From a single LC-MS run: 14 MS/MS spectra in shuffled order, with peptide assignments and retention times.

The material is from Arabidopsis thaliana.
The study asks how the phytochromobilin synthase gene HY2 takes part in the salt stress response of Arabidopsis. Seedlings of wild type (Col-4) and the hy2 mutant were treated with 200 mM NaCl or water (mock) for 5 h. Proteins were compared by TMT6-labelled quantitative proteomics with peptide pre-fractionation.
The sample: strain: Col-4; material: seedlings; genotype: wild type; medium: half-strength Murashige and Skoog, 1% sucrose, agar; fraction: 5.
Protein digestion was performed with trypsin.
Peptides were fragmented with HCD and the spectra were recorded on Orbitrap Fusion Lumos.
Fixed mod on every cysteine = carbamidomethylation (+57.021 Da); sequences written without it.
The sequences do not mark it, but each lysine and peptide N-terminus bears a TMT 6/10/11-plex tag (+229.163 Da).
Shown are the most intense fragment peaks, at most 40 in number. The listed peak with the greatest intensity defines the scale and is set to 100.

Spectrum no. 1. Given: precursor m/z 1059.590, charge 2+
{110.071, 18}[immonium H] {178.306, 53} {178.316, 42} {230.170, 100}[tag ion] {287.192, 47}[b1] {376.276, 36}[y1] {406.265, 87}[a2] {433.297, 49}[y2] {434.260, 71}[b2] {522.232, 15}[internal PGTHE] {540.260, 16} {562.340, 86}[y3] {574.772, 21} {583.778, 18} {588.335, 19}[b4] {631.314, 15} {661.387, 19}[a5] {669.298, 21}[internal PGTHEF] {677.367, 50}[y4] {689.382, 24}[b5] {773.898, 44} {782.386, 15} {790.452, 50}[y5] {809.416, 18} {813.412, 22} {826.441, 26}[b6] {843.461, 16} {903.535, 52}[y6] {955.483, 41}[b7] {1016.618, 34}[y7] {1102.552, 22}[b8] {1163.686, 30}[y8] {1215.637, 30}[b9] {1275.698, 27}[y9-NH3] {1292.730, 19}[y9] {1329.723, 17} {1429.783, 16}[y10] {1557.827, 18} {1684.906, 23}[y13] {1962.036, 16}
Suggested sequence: GFPGTHEFLLLDEGK
How sure: 99%
Competing matches: nothing close
Eluted at 91.2 min

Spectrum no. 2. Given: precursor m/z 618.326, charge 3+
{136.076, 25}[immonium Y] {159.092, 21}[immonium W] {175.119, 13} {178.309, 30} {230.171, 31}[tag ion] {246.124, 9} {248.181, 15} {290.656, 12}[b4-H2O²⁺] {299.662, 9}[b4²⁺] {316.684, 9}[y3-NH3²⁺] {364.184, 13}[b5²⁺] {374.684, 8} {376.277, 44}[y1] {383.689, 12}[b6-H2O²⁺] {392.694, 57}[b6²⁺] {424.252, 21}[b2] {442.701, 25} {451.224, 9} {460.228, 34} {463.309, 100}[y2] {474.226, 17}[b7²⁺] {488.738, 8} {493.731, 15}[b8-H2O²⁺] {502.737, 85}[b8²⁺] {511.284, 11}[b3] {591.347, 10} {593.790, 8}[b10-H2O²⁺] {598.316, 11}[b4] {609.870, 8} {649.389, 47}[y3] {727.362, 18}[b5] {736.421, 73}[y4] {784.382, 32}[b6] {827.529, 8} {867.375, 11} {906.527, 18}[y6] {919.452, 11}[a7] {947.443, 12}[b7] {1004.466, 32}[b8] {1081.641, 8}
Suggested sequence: GHSSEGYGLSWSK
How sure: 99%
Competing matches: nothing close
Eluted at 55.6 min

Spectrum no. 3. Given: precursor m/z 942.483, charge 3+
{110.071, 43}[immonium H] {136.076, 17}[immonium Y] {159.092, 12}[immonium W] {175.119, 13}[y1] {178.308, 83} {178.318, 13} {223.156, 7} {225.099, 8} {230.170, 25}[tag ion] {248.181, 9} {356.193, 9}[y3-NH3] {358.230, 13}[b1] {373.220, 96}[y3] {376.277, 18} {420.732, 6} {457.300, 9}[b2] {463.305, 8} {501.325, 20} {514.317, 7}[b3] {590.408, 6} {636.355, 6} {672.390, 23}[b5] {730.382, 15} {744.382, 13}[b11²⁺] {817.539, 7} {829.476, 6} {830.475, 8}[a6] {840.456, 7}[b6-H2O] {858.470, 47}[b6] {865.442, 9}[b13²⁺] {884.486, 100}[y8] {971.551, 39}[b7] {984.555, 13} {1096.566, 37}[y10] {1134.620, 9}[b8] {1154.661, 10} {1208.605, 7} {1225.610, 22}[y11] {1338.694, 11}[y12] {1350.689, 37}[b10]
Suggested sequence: QVGGTWIYTDHIEPDPLSVDPTR
How sure: 99%
Competing matches: nothing close
Eluted at 89.8 min

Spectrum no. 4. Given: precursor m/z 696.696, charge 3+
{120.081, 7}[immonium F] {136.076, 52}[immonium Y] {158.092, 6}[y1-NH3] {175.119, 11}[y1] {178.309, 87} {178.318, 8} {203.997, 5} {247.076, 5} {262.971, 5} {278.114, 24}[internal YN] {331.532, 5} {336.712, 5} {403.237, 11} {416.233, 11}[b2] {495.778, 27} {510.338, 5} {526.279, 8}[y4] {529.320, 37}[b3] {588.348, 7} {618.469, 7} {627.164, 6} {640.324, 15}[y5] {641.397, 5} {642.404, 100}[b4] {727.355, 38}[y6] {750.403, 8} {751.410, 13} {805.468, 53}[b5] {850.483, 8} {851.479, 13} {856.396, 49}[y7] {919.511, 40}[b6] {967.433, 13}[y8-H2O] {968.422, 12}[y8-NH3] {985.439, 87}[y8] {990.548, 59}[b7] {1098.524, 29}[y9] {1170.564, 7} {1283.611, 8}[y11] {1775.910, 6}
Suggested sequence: ADLLYNAIEESNGFFR
How sure: 99%
Competing matches: nothing close
Eluted at 110.6 min

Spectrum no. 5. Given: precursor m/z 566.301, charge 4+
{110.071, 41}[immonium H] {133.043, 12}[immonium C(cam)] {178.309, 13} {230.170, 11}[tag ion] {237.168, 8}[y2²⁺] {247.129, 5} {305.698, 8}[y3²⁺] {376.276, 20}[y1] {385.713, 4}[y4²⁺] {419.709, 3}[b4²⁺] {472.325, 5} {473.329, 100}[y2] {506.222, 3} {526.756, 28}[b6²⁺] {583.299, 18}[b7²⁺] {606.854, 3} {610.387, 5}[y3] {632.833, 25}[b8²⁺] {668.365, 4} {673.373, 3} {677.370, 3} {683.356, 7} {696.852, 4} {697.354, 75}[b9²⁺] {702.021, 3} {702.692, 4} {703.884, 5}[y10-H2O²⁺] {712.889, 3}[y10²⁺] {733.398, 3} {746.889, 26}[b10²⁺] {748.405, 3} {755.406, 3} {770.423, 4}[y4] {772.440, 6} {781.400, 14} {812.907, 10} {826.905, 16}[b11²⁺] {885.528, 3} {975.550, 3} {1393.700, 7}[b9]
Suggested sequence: CRYEVDLVEVCHPK
How sure: 99%
Competing matches: nothing close
Eluted at 59.2 min

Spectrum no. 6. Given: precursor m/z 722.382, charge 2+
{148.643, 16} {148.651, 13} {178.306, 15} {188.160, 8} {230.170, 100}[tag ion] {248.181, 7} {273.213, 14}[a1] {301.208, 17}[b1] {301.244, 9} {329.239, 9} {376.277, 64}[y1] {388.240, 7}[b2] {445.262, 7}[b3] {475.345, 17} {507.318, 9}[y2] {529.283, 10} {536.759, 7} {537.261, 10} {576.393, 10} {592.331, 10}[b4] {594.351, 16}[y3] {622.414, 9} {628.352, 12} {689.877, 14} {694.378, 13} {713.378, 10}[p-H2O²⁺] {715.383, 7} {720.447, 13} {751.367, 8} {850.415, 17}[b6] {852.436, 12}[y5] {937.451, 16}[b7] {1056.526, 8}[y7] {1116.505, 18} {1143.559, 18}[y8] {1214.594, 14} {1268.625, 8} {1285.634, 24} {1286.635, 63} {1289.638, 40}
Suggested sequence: ASGFEESMK
How sure: 99%
Competing matches: nothing close
Eluted at 48.7 min

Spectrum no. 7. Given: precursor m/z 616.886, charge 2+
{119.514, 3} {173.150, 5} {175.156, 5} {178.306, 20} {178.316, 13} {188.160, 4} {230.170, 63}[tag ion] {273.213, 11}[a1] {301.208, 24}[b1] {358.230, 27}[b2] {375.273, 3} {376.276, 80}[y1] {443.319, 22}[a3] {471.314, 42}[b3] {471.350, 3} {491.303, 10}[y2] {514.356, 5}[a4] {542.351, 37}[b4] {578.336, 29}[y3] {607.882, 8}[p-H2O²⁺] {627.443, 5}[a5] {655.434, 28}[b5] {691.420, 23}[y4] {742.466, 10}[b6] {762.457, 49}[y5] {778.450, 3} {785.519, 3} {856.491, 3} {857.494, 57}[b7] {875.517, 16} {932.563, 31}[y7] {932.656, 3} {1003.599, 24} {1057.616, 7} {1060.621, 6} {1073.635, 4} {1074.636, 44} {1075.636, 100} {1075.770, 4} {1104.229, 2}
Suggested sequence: AGIALSDK
How sure: 99%
Competing matches: nothing close
Eluted at 46.5 min

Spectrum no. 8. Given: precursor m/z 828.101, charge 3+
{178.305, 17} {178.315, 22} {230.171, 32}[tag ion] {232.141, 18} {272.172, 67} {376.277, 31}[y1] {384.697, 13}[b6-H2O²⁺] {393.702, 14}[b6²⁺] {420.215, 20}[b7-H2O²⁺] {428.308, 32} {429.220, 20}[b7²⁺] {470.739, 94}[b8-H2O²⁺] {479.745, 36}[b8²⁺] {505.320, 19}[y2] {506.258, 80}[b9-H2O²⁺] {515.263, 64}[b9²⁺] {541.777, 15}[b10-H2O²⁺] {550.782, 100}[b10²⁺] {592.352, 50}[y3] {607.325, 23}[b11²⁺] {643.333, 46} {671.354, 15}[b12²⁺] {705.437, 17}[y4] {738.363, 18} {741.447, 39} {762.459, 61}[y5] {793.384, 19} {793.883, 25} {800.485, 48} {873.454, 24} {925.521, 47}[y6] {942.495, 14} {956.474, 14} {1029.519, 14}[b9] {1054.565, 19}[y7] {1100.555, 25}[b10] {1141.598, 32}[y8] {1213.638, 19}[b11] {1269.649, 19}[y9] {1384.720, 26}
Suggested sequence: ASSHSSATAALQSEYGLSEK
How sure: 99%
Competing matches: nothing close
Eluted at 58.3 min

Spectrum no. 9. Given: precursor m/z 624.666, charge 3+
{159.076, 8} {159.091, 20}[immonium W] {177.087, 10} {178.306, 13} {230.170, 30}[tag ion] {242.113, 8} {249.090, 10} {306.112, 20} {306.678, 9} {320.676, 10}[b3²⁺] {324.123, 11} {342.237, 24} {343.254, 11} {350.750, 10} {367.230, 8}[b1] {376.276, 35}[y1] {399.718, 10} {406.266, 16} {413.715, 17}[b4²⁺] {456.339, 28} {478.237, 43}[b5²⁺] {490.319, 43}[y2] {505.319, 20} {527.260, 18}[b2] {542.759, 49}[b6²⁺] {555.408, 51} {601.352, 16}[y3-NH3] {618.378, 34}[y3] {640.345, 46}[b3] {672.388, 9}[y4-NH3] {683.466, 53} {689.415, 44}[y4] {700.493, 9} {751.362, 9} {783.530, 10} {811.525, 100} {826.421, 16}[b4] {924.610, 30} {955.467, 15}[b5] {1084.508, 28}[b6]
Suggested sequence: HCLWEEVAQNK
How sure: 99%
Competing matches: nothing close
Eluted at 69.1 min

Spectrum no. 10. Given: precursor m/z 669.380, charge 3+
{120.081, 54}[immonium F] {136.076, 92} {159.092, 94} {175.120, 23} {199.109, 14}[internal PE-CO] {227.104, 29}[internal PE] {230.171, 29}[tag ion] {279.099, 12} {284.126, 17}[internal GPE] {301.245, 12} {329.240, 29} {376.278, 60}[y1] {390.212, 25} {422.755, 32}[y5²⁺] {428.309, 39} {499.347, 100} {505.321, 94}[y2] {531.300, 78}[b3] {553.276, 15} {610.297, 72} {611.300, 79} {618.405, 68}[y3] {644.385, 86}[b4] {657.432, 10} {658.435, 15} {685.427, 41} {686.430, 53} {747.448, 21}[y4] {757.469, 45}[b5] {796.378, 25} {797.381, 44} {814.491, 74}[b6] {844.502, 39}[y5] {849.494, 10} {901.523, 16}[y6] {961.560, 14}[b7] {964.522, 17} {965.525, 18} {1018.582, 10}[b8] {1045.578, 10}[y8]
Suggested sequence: SVDIIGFGSGPELEK
How sure: 99%
Competing matches: nothing close
Probably co-isolated: VVAWYDNEWGYSQR (3+, m/z 667.99): y1 175.120, y3 390.212, b2 428.309, b3 499.347, y4 553.276, y5 610.297, b4 685.427, y6 796.378
Eluted at 90.8 min

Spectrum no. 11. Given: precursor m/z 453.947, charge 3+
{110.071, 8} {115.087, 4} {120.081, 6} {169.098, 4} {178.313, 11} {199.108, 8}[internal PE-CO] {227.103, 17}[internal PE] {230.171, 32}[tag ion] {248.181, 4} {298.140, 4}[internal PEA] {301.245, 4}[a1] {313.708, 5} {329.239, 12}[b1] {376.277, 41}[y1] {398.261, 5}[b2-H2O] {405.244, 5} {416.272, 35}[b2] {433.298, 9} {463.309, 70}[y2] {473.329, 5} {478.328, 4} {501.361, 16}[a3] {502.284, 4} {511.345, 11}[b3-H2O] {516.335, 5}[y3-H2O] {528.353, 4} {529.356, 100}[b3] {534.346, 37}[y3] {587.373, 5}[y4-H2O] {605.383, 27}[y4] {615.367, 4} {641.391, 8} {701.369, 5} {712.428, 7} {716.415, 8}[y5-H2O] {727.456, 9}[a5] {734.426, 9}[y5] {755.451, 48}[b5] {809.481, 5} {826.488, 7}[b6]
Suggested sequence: VSLPEAASK
How sure: 99%
Competing matches: nothing close
Eluted at 51.7 min

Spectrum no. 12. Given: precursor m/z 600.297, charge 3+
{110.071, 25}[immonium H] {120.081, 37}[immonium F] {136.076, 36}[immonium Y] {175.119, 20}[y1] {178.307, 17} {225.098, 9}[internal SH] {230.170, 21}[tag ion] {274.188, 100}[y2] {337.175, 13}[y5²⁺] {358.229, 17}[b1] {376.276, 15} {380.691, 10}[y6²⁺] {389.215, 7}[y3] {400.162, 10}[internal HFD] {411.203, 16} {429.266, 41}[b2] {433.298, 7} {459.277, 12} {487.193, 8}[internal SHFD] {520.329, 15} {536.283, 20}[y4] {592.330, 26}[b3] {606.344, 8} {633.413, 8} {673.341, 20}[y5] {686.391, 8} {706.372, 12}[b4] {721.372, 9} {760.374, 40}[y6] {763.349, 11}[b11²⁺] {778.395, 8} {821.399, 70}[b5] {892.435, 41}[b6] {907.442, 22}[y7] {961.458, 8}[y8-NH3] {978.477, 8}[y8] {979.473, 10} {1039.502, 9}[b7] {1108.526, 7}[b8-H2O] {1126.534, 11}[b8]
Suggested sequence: QAYNDAFSHFDVR
How sure: 99%
Competing matches: nothing close
Eluted at 68.4 min

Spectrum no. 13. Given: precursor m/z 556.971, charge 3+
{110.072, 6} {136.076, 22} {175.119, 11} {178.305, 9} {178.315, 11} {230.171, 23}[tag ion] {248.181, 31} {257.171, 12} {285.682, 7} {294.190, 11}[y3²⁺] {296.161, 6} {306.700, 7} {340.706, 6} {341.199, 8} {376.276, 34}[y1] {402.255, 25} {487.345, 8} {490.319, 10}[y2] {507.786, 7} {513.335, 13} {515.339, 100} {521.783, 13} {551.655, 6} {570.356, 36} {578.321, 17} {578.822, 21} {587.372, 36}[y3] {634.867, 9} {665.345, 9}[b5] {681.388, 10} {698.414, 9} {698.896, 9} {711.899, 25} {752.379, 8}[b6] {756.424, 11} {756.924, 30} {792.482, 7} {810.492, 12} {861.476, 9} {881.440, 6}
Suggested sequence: FGSGSSQTTPNK
How sure: 99%
Competing matches: nothing close
Probably co-isolated: TAIPPTYQGHK (3+, m/z 557.66): b2 402.255, y2 513.335, b3 515.339, y3 570.356, y4 698.414, b6 810.492, y5 861.476
Eluted at 33.2 min

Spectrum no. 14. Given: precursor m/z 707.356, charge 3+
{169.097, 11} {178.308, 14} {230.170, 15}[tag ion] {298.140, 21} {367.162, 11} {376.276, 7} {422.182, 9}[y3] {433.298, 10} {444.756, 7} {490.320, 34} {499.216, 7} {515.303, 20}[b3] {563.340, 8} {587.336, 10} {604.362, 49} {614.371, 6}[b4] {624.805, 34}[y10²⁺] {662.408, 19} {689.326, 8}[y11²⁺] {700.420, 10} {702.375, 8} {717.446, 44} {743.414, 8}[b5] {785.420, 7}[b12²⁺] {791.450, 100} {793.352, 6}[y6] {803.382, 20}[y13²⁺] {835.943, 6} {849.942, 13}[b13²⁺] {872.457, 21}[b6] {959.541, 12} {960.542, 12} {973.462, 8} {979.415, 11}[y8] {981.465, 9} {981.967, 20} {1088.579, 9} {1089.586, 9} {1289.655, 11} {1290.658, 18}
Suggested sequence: GIDVEEIRGEIEESCR
How sure: 99%
Competing matches: nothing close
Eluted at 84.0 min